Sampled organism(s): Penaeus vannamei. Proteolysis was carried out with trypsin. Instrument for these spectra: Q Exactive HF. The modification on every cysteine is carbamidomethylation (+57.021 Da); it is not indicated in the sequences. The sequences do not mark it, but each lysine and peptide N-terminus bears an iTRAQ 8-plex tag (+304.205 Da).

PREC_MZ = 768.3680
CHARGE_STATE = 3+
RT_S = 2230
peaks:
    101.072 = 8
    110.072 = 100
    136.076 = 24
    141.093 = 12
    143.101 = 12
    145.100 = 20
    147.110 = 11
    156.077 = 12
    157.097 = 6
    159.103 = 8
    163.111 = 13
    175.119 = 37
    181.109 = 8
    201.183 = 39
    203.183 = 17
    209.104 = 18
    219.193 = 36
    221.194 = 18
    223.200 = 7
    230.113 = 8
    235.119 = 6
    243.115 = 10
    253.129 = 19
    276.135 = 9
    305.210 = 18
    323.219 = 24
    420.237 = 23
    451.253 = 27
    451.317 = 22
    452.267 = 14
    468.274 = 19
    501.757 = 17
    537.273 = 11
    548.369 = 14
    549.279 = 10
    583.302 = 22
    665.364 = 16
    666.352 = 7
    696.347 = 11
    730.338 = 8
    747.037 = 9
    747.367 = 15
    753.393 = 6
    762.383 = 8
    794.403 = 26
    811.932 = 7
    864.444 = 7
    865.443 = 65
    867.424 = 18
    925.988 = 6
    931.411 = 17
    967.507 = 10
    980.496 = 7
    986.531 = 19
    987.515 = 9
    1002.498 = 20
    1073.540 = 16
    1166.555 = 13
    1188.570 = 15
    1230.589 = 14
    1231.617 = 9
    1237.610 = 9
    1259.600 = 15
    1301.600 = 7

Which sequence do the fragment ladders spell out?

With a charge of 3+, the precursor at m/z 768.3680 amounts to 2302.082 Da as a neutral molecule.

y series, reading in from the C-terminus, initial value water plus a proton (19.018):
y1 175.119: +156.101 = R
y ion 665.364: +490.245 = an unread stretch
y ion 794.403: +129.039 = E
y ion 865.443: +71.040 = A
y ion 1002.498: +137.055 = H
y ion 1073.540: +71.042 = A
y ion 1188.570: +115.030 = D
y ion 1259.600: +71.030 = A
From the end of the y ladder to the whole peptide (MH+): 1043.49 = an unread stretch

Here is the b series, read from the N-terminus and starting from a proton (1.007):
b1 468.274: +467.267 = Y with the terminal +304.21
b2 583.302: +115.028 = D
b3 730.338: +147.036 = M(+15.99)
b5 931.411: +201.073 = a gap consistent with N + S
b ion 1301.600: +370.189 = an unread stretch

b 931.411 plus y 1259.600 differs from the neutral mass plus two protons by 113.09 = L/I

From these steps alone: YDM(+15.99)[201.073 Da]LADAHAE[490.245 Da]R. Mass does not tell L from I, so L stands for either.

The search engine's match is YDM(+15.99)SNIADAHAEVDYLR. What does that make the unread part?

SN weighs 201.075, for the gap of 201.073.
VDYL weighs 490.243, for the gap of 490.245.
Total: 2302.084 Da calculated, 2302.082 Da from the precursor.

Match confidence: near certain
Peak annotations:
- 175.119: y1
- 665.364: y5
- 794.403: y6
- 865.443: y7
- 1002.498: y8
- 501.757: y8²⁺
- 1073.540: y9
- 537.273: y9²⁺
- 1188.570: y10
- 1259.600: y11
- 468.274: b1
- 583.302: b2
- 730.338: b3
- 931.411: b5
- 1301.600: b9
- 980.496: b6-CH4SO
- 747.037: prec-CH4SO³⁺
- 181.109: internal-AH-CO
- 209.104: internal-AH
- 110.072: Imm-H
- 136.076: Imm-Y
- 747.367: prec-CH4SO³⁺ isotope